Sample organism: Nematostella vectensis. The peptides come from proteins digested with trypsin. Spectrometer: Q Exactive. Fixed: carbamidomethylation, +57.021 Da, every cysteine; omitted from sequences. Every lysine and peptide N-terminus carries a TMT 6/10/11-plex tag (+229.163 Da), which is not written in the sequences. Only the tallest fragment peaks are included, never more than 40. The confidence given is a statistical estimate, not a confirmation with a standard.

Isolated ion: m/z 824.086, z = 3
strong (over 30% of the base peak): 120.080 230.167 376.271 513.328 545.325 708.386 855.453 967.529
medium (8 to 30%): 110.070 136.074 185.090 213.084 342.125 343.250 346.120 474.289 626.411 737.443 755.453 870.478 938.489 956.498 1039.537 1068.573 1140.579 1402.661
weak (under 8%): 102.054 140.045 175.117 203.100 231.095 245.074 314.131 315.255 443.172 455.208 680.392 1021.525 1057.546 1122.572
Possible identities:
* LMAYFTTTEDTPDEIHK: 99%
PTMs: only the fixed ones | Formula: C105[13C]8H174N22[15N]2O35S | Intensity explained: 97% | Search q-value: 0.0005 | Source protein: DUF885 domain-containing protein (NEMVEDRAFT_v1g216393, A7SRP0) | Residues: 389-405 | Taxon: Nematostella vectensis | Measured neutral mass: 2469.236 Da
Labelled peaks:
y1 376.27
y2 513.33
y3 626.41
y4 755.45
y5 870.48
y6 967.53
y7 1068.57
b1 343.25
b2 474.29
b3 545.33
b4 708.39
b5 855.45
b6 956.50
b7 1057.55
b10 1402.66
y4-H2O 737.44
b6-H2O 938.49
b7-H2O 1039.54
b8-H2O 1140.58
a1 315.26
a4 680.39
int. PD-CO 185.09
int. TT 203.10
int. PD 213.08
int. TE 231.10
int. ED 245.07
int. DTP 314.13
int. PDE 342.13
int. TED 346.12
int. EDTP 443.17
int. PDEI 455.21
Imm-E 102.05
Imm-H 110.07
Imm-F 120.08
Imm-Y 136.07
tag ion 230.17